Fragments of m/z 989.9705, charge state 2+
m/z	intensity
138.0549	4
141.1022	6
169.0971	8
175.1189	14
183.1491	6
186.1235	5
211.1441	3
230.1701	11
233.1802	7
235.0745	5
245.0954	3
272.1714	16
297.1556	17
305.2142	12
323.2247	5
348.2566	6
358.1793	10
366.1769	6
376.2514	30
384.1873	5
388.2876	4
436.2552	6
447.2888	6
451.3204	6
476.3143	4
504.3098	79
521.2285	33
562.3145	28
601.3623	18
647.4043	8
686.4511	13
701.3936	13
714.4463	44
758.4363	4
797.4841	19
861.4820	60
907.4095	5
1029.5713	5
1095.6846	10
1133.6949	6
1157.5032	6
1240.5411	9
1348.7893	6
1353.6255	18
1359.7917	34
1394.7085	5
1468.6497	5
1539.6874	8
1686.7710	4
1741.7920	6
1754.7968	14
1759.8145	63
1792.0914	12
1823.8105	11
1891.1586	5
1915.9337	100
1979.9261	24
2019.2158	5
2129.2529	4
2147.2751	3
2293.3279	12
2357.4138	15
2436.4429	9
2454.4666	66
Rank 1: [TMTpro]-AADIM[Oxidation]YSGTIDC[Carbamidomethyl]WR 90%
Modified residues: a TMTpro tag on the N-terminus, oxidation on M5 and carbamidomethylation on C12; Molecular formula: C79[13C]7H132N20[15N]2O27S2; Theoretical neutral mass: 1977.9249 Da; Error: +0.8 ppm; Matched intensity: 19%; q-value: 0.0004; Source protein: ADP/ATP translocase (LOC103056684, A0A9F2WJ68); Position in protein: 246-259; Species: Python bivittatus; Measured neutral mass: 1977.926 Da; Order not fixed by the main ion series: I4-M5, Y6-S7, G8-D11, C12-W13
Assigned peaks: 175.12 = y1, 305.21 = whole tag, 348.26 = a1, 376.25 = b1, 447.29 = b2, 521.23 = y3, 562.31 = b3, 758.44 = b5-64, 907.41 = y7, 1157.50 = y9, 1240.54 = y10-64, 1353.63 = y11-64, 1394.71 = b11-64, 1468.65 = y12-64, 1539.69 = y13-64

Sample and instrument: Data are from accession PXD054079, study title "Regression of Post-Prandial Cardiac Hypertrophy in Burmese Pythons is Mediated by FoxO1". The sample analysed here came from Python bivittatus. Experimental condition: material: heart ventricle tissue; mixed: pooled feeding timepoints (TMT multiplex). Proteins were proteolysed with trypsin. What were the spectra measured on? Q Exactive HF-X. Charge deconvolution was applied to those fragments whose charge was readable.